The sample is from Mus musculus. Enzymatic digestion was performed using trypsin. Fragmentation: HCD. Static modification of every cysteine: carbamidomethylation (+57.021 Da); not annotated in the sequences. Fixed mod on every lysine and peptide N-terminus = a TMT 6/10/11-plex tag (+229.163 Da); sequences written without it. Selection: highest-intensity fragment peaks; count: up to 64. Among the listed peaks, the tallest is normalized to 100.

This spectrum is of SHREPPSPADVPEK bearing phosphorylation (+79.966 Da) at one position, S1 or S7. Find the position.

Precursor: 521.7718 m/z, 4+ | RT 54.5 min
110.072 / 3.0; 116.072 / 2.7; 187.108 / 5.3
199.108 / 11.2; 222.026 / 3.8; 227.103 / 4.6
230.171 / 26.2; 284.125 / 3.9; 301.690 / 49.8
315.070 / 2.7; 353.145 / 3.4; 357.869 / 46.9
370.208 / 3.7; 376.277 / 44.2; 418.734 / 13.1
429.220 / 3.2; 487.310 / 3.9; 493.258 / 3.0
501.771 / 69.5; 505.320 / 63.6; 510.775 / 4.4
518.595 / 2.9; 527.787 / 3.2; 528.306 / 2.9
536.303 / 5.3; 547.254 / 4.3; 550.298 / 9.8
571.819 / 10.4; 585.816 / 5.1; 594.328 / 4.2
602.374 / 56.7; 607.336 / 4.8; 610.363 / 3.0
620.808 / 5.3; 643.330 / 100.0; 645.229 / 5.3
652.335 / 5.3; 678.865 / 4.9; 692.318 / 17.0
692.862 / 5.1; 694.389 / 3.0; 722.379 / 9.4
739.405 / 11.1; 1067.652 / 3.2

The modified site is S7, giving SHREPPS(ph)PADVPEK. What is seen for b4^2+ at 370.208, b5^2+ at 418.734 and b4 at 739.405 fits S7 and does not fit S1.

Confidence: 0.99
What each peak is: y1 (376.277), y2 (505.320), y3 (602.374), y3^2+ (301.690), b3 (610.363), b4 (739.405), b4^2+ (370.208), b5^2+ (418.734), b10^2+ (692.318), y2-18 (487.310), b4-17 (722.379), b7-98^2+ (501.771), b8-98^2+ (550.298), b9-98^2+ (585.816), b10-98^2+ (643.330), b11-98^2+ (692.862), int(EP-28) (199.108), int(EP) (227.103), int(PAD) (284.125), int(PPS(ph)PAD) (645.229), imm(H) (110.072), tag ion (230.171)